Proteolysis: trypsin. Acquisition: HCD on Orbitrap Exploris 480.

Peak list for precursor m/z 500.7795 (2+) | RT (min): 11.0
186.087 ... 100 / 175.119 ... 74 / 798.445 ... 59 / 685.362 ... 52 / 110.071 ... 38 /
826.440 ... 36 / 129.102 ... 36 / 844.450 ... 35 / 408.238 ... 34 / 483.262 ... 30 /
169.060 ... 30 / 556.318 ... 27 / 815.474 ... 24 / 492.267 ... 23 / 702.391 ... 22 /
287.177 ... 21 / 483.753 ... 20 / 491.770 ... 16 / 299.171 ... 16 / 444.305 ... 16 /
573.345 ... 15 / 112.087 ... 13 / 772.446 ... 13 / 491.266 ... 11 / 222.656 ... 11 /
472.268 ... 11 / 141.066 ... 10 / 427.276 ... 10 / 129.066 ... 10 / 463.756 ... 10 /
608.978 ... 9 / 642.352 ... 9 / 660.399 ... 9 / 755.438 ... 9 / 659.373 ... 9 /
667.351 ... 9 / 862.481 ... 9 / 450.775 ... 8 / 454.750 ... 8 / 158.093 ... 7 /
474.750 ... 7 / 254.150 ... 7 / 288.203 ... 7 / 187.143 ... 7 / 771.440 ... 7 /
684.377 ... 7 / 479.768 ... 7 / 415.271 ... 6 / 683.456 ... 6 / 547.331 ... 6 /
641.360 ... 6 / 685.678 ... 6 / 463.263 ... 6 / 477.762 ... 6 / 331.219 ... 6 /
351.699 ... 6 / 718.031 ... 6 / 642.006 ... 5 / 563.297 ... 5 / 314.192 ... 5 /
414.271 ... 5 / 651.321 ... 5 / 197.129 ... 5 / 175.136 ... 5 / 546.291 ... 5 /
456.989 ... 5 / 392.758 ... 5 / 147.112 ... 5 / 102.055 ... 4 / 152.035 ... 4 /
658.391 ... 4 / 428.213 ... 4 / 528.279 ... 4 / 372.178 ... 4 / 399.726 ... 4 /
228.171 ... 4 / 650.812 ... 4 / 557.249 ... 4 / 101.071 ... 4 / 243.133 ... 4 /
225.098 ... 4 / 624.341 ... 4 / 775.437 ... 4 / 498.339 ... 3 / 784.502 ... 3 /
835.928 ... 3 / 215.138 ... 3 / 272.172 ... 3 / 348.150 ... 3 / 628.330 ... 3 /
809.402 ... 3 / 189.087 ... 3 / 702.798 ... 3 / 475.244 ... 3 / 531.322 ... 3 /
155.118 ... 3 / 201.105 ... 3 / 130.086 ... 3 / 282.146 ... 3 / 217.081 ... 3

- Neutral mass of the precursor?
  Neutral mass: 999.544 Da; formula: (m/z − 1.00728) × 2.

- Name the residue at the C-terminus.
  The residue is arginine (R).

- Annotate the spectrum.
  175.119 -> y1 +R, 331.219 -> y2 +R, 444.305 -> y3 +I, 573.345 -> y4 +E, 287.177 -> y4^2, 702.391 -> y5 +E, 351.699 -> y5^2, 815.474 -> y6 +L, 408.238 -> y6^2, 472.268 -> y7^2 +Q, 186.087 -> b2 +GQ, 299.171 -> b3 +L, 428.213 -> b4 +E, 826.440 -> b7 +EIR, 314.192 -> y2-NH3, 427.276 -> y3-NH3, 556.318 -> y4-NH3, 684.377 -> y5-H2O, 685.362 -> y5-NH3, 798.445 -> y6-NH3, 399.726 -> y6-NH3^2, 463.263 -> y7-H2O^2, 463.756 -> y7-NH3^2, 169.060 -> b2-NH3, 282.146 -> b3-NH3, 158.093 -> a2, 491.770 -> prec-H2O^2, 492.267 -> prec-NH3^2, 215.138 -> internal LE-CO, 243.133 -> internal LE, 372.178 -> internal LEE, 528.279 -> internal EEIR, 101.071 -> imm(Q), 102.055 -> imm(E), 112.087 -> imm(R-NH3)

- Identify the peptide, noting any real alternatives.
  1) GQLEEIRR	99%

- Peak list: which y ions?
  y1, y2, y3, y4, y5, y6 and y7.

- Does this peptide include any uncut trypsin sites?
  Number missed: 1, directly after R7.

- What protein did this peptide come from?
  Uncharacterized protein (Amuc_0399, B2UNC6), residues 40 to 47.

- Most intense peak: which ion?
  m/z 186.087 is labelled b2, which refers to the first 2 residues (GQ), charge 1+.